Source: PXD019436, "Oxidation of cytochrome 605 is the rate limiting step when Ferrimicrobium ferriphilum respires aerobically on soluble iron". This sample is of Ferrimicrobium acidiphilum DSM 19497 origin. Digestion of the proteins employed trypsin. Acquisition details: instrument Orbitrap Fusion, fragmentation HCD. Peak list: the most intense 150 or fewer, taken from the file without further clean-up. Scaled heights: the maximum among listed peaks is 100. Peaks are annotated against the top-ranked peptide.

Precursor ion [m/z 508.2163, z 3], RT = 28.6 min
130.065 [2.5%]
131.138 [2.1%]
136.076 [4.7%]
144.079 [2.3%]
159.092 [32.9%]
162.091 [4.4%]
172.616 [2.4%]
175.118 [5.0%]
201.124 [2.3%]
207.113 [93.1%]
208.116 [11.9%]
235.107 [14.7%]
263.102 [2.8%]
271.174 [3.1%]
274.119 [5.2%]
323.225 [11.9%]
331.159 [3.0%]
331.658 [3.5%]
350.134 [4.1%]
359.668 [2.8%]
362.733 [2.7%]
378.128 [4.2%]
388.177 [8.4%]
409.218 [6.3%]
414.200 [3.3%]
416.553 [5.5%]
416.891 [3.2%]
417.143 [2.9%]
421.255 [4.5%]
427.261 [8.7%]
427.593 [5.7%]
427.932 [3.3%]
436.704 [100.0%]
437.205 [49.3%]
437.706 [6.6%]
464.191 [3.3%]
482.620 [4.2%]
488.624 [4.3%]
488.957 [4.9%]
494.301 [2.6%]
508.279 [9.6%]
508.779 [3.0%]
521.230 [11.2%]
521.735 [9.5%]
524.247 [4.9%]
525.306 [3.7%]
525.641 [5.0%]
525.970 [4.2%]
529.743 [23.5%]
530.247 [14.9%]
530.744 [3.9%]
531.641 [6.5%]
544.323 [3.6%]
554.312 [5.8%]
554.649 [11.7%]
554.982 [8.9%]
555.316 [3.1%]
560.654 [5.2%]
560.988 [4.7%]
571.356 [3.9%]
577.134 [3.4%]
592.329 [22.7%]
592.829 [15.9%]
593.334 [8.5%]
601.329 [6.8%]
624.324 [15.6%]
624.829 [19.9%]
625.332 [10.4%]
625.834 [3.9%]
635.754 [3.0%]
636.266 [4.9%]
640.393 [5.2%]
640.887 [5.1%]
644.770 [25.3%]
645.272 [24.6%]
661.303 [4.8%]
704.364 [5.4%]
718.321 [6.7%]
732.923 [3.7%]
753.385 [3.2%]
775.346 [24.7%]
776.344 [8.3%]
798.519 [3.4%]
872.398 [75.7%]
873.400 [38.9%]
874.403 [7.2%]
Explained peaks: 175.118 = y1 | 409.218 = y3 | 524.247 = y4 | 661.303 = y5 | 331.159 = y5^2 | 718.321 = y6 | 359.668 = y6^2 | 775.346 = y7 | 388.177 = y7^2 | 872.398 = y8 | 436.704 = y8^2 | 529.743 = y9^2 | 644.770 = y11^2 | 235.107 = b2 | 350.134 = b3 | 521.230 = y9-17^2 | 207.113 = a2 | 263.102 = int(FD) | 378.128 = int(FDD) | 417.143 = int(DDW) | 464.191 = int(PGGHD) | 136.076 = imm(Y) | 159.092 = imm(W) | 208.116 = a2+i | 437.205 = y8^2+i | 437.706 = y8^2+2i | 521.735 = y9-17^2+i | 530.247 = y9^2+i | 530.744 = y9^2+2i | 645.272 = y11^2+i | 776.344 = y7+i | 873.400 = y8+i | 874.403 = y8+2i
Matches:
- SFDDWPGGHDAYR - confident
Modifications: none
Molecular formula: C68H87N19O22
Calculated mass: 1521.6273 Da
Matched intensity: 67%
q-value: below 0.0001
Protein: Phosphoribosylaminoimidazole-succinocarboxamide synthase (purC2, A0A0D8FVF3)
Order taken from the database: S1-F2, A11-Y12